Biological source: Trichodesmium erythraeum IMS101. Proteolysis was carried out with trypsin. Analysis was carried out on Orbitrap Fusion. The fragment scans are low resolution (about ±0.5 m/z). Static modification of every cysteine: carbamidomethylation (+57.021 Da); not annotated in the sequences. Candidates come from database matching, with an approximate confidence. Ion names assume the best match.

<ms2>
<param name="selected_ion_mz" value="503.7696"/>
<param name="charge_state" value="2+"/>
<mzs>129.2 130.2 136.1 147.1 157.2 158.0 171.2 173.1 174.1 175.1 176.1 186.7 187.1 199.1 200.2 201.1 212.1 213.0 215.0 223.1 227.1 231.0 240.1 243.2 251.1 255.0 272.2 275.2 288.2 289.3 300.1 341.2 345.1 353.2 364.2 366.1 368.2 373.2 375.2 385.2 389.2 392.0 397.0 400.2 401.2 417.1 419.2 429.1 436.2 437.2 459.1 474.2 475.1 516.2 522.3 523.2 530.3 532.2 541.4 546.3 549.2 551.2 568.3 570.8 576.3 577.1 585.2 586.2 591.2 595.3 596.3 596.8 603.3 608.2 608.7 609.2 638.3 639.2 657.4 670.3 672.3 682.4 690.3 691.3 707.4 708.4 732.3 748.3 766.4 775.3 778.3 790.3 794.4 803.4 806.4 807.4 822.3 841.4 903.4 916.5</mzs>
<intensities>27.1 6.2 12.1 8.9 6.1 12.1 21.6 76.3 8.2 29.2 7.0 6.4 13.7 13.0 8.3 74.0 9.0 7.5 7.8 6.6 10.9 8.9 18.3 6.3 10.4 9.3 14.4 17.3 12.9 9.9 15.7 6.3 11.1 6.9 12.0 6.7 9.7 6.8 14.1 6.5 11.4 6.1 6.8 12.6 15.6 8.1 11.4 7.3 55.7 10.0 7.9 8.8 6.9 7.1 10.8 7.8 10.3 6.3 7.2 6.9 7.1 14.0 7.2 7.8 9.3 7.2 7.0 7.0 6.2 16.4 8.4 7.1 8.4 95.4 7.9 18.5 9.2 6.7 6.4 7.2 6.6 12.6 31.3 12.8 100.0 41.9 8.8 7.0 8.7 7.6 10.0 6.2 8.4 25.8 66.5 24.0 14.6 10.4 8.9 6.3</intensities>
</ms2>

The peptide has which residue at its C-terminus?
R (arginine).

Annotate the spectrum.
175.1 [y1], 436.2 [y3], 551.2 [y4], 608.2 [y5], 707.4 [y6], 806.4 [y7], 201.1 [b2], 300.1 [b3], 157.2 [y1-H2O], 158.0 [y1-NH3], 419.2 [y3-NH3], 591.2 [y5-NH3], 173.1 [a2], 272.2 [a3], 690.3 [y6-NH3 or a7], 437.2 [y3 iso1], 708.4 [y6 iso1], 807.4 [y7 iso1]

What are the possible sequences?
SLVVGDFNR
ID confidence: secure, 99%

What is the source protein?
Na-Ca exchanger/integrin-beta4 (Tery_1773, Q114P1), residues 219 to 227.

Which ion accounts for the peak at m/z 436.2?
m/z 436.2 = y3; the last 3 residues (FNR), charge 1+.

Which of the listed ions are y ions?
y1, y3, y4, y5, y6 and y7.